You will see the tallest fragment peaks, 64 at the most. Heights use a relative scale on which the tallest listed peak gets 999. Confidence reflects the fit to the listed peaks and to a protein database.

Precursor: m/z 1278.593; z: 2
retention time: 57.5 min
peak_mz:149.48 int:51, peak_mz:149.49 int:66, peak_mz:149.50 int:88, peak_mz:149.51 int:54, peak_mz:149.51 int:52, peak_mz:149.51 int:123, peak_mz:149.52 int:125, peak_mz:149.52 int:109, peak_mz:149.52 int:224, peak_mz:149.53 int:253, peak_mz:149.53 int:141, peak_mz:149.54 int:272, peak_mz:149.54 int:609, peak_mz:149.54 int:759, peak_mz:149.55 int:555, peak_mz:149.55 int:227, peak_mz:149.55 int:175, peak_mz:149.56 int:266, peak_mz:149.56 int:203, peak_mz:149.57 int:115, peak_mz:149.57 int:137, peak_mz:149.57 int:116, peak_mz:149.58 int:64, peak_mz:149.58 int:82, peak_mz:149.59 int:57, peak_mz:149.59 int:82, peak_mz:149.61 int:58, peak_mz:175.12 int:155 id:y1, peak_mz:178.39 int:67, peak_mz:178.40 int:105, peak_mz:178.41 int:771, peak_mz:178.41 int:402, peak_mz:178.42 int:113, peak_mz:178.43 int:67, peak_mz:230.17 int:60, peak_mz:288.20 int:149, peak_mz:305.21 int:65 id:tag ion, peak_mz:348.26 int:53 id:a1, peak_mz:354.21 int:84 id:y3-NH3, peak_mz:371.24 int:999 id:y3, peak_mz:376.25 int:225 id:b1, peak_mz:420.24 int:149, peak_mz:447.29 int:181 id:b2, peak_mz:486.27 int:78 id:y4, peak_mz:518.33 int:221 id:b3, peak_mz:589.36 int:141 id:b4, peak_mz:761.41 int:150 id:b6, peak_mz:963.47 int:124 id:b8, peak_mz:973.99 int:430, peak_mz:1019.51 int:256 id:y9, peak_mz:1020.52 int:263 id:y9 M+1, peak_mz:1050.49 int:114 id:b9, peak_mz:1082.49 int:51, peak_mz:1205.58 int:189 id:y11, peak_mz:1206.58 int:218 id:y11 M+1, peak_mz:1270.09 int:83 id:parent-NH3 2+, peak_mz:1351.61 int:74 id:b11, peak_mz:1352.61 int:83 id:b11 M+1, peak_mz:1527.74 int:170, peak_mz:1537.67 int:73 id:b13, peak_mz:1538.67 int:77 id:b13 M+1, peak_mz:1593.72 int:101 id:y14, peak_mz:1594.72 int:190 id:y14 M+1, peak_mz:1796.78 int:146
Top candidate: (tmtpro)-AAAAGDSDSWDADAFSVEDPVR 99%
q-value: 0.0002 | Protein match: Eukaryotic translation initiation factor 3 subunit J (EIF3J, O75822) | Residues: 5-26 | Protein's organism: Homo sapiens | Neutral mass: 2555.171 Da | Cleavage: one end was not made by the enzyme

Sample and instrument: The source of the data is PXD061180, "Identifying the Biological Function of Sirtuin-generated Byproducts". Species sampled: Homo sapiens. Recorded for this sample: strain: HCT116; material: cell lysate; extract: soluble fraction after 48-58 °C heat gradient; multiplexed treatments: water control, O-acetyl-ADP-ribose, ADP-ribose, nicotinamide, NAD, AMP (1 mM each). Cleavage enzyme: trypsin. How were the spectra acquired? On Orbitrap Fusion Lumos, using HCD.